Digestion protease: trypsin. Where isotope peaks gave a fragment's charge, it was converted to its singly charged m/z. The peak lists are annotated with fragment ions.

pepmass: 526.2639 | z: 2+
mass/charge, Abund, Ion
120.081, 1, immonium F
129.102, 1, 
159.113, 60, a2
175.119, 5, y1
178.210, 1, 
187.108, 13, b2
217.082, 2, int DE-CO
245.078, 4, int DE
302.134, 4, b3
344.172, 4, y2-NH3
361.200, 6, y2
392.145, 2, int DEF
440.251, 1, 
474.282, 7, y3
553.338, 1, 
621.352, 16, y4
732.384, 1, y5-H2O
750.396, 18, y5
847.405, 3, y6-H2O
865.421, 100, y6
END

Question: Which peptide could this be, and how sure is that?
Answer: SVDEFLWR, probability 0.99

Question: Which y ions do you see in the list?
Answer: y1, y2, y3, y4, y5 and y6.